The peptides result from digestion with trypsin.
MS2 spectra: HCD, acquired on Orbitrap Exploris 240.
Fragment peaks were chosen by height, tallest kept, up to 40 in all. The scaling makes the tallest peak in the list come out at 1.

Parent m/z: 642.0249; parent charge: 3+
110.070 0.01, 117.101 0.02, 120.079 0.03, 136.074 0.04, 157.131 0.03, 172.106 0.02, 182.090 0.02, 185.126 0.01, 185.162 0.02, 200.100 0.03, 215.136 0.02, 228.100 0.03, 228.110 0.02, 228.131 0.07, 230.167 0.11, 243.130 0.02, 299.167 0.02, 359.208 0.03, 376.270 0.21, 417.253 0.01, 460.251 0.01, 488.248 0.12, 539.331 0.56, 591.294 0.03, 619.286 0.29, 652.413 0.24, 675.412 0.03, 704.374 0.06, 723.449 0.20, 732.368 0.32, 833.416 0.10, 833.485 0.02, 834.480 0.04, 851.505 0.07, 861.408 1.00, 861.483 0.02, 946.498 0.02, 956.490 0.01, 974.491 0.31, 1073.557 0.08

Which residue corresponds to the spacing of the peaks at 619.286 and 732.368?
Gap of 113.082 observed, consistent with residue mass 113.084 for leucine or isoleucine (L/I).

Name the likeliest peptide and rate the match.
(tmt)-EEMLEIVQAIYK(tmt) (prob. 99%)

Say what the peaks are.
136.074: immonium Y | 157.131: int. AI-CO | 172.106: int. QA-CO | 185.126: int. AI | 200.100: int. QA | 215.136: int. LE-CO | 228.131: int. VQ | 230.167: tag ion | 243.130: int. LE | 299.167: int. VQA | 359.208: b1 | 376.270: y1 | 460.251: a2 | 488.248: b2 | 539.331: y2 | 591.294: a3 | 619.286: b3 | 652.413: y3 | 704.374: a4 | 723.449: y4 | 732.368: b4 | 833.416: a5 | 834.480: y5-NH3 | 851.505: y5 | 861.408: b5 | 946.498: a6 | 956.490: b6-H2O | 974.491: b6 | 1073.557: b7

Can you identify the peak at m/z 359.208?
That peak, m/z 359.208, is b1: the first residue (E), charge 1+.

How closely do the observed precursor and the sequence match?
The m/z calculates to 642.0337, so the error is -13.7 ppm.

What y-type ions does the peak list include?
y1, y2, y3, y4 and y5.